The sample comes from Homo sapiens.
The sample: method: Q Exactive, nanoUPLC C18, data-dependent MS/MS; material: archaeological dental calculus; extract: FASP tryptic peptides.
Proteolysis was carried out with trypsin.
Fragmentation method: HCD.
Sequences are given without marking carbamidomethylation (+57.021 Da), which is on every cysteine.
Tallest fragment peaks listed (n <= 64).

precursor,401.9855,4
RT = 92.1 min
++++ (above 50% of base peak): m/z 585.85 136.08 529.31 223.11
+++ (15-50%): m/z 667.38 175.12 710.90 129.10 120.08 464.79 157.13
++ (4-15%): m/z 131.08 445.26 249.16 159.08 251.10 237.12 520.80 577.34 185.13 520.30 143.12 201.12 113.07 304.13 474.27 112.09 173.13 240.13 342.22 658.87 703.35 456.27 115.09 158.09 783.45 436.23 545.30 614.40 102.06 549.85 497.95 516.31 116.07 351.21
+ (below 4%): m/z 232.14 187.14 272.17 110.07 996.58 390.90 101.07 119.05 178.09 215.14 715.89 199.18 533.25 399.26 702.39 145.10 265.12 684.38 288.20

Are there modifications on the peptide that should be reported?
None to report.

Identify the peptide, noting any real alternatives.
#1 LASYLEKVRQLER (99%)

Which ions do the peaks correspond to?
175.12 y1, 545.30 y4, 351.21 y5^2+, 464.79 y7^2+, 529.31 y8^2+, 585.85 y9^2+, 390.90 y9^3+, 667.38 y10^2+, 445.26 y10^3+, 710.90 y11^2+, 474.27 y11^3+, 497.95 y12^3+, 185.13 b2, 158.09 y1-NH3, 684.38 y5-NH3, 783.45 y6-NH3, 456.27 y7-NH3^2+, 520.30 y8-H2O^2+, 520.80 y8-NH3^2+, 577.34 y9-NH3^2+, 658.87 y10-NH3^2+, 702.39 y11-NH3^2+, 157.13 a2, 131.08 int. AS-CO, 159.08 int. AS, 223.11 int. SY-CO, 251.10 int. SY, 101.07 Q immonium, 102.06 E immonium, 112.09 R-NH3 immonium, 136.08 Y immonium

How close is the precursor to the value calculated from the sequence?
A theoretical m/z of 401.9834 puts the error at +5.2 ppm.

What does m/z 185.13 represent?
The annotation at m/z 185.13 is b2, which stands for the first 2 residues (LA), charge 1+.

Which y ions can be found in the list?
y1, y4, y5, y7, y8, y9, y10, y11 and y12.

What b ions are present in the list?
b2.